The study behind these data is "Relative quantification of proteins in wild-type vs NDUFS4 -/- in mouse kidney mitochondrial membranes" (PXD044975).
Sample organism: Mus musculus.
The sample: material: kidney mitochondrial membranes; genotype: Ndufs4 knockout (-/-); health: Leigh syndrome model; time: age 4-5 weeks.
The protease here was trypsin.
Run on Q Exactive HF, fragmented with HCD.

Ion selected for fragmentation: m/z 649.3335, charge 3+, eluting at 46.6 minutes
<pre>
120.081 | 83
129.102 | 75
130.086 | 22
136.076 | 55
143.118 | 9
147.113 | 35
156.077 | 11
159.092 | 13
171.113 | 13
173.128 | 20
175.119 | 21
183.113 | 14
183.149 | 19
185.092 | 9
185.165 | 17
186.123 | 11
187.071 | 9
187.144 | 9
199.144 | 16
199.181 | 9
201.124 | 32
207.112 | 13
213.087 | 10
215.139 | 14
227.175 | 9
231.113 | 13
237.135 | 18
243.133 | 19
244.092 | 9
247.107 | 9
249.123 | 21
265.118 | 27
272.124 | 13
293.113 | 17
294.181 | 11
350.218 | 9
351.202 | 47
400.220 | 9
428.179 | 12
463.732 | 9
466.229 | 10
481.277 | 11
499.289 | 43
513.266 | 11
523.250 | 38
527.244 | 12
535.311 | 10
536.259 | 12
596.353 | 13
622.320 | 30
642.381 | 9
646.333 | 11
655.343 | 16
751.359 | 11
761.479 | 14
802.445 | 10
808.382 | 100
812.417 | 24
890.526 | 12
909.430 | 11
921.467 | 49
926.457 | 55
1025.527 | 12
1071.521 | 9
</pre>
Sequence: DGVKVPSENVLGEVGDGFK (confident)
Mods: none
Monoisotopic mass: 1944.9793 Da
Mass error: -0.3 ppm
Intensity explained: 59%
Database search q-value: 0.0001
Source protein: Very long-chain specific acyl-CoA dehydrogenase, mitochondrial (Acadvl, P50544)
Position in protein: 314-332
Cleavage: one end was not made by the enzyme
Residues whose order the peaks leave open: D1-V3, P6-E8
What each peak is: 147.113 -> y1, 294.181 -> y2, 351.202 -> y3, 466.229 -> y4, 523.250 -> y5, 622.320 -> y6, 751.359 -> y7, 808.382 -> y8, 921.467 -> y9, 272.124 -> b3, 400.220 -> b4, 499.289 -> b5, 812.417 -> b8, 926.457 -> b9, 463.732 -> b9(2+), 1025.527 -> b10, 513.266 -> b10(2+), 129.102 -> y1-H2O, 130.086 -> y1-NH3, 481.277 -> b5-H2O, 909.430 -> b9-NH3, 143.118 -> LG-CO internal, 171.113 -> LG internal, 185.092 -> PS internal, 187.071 -> GE internal, 244.092 -> EN internal, 428.179 -> PSEN internal, 527.244 -> PSENV internal, 120.081 -> imm F